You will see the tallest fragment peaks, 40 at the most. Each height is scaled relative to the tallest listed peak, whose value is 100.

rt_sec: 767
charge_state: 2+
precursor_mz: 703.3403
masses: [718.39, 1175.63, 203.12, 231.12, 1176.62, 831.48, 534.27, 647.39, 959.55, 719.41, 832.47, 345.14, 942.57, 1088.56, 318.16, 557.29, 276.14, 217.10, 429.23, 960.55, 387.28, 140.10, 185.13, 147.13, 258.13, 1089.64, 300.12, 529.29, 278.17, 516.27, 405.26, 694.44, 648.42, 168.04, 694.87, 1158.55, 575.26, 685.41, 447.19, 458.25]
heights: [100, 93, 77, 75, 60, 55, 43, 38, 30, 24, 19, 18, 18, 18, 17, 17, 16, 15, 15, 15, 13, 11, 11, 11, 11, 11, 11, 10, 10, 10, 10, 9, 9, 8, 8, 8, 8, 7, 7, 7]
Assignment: TESEQIAIEEEK
Assignment confidence: 0.99
Also possible: none
Modified residues: none
Formula: C58H96N14O26
Calculated monoisotopic mass: 1404.6620 Da
Precursor error: +2.9 ppm
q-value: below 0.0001
Protein's organism: Nitrosopumilus maritimus
Order not fixed by the main ion series: T1-E2
Peak labels: 147.13: y1, 203.12: a2, 231.12: b2, 258.13: y2-H2O, 276.14: y2, 300.12: b3-H2O, 318.16: b3, 387.28: y3-H2O, 405.26: y3, 429.23: b4-H2O, 447.19: b4, 516.27: y4-H2O, 534.27: y4, 557.29: b5-H2O, 575.26: b5, 647.39: y5, 648.42: y5 isotope, 694.44: parent-H2O^2+, 718.39: y6, 719.41: y6 isotope, 831.48: y7, 832.47: y7 isotope, 942.57: y8-NH3, 959.55: y8, 960.55: y8 isotope, 1088.56: y9, 1089.64: y9 isotope, 1158.55: y10-NH3, 1175.63: y10, 1176.62: y10 isotope

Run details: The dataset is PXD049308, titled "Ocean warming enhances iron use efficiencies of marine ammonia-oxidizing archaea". Material from Nitrosopumilus maritimus SCM1 was analysed. Experimental condition: strain: SCM1; material: whole cells; medium: trace metal clean medium with 1 mM ammonia. The proteins were cleaved with trypsin. MS instrument: Orbitrap Fusion. Fragment tolerance: 0.5 m/z.